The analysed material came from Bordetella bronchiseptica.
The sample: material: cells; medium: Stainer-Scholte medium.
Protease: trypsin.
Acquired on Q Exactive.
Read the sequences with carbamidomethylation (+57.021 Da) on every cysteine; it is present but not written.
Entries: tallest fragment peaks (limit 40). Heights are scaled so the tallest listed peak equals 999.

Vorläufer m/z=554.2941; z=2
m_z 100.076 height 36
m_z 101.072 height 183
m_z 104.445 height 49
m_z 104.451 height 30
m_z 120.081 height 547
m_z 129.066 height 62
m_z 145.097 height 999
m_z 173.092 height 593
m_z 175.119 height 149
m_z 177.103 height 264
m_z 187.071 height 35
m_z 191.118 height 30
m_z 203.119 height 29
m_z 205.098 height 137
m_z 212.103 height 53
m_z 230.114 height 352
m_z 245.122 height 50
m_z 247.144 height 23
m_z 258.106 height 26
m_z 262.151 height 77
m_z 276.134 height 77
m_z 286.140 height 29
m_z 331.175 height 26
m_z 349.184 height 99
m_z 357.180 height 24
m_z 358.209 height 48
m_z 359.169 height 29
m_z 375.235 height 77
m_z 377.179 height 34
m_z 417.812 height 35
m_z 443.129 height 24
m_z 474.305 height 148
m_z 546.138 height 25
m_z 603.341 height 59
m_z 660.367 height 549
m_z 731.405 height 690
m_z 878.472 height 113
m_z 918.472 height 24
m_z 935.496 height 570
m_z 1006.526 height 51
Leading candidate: TAGFAGEVLSR
Confidence: 99%
Other contenders: none
PTMs: none | Molecular formula: C48H78N14O16 | Calculated monoisotopic mass: 1106.5720 Da | Intensity explained: 95% | Backbone bonds with an ion: 10 of 10 | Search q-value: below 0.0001 | Protein: ABC transporter, substrate-binding protein, family 7 (L490_4178, A0ABR4RIB3) | Taxon: Bordetella bronchiseptica | Precursor neutral mass: 1106.574 Da | Residues the ladder does not order: none
Labelled peaks: 175.119 [y1], 262.151 [y2], 375.235 [y3], 474.305 [y4], 603.341 [y5], 660.367 [y6], 731.405 [y7], 878.472 [y8], 935.496 [y9], 1006.526 [y10], 173.092 [b2], 230.114 [b3], 377.179 [b4], 245.122 [y2-NH3], 358.209 [y3-NH3], 918.472 [y9-NH3], 212.103 [b3-H2O], 359.169 [b4-H2O], 145.097 [a2], 349.184 [a4], 101.072 [AG-CO internal], 129.066 [AG internal], 177.103 [GF-CO internal], 187.071 [GE internal], 205.098 [GF internal], 276.134 [AGF internal], 286.140 [GEV internal], 357.180 [AGEV internal], 120.081 [immonium F]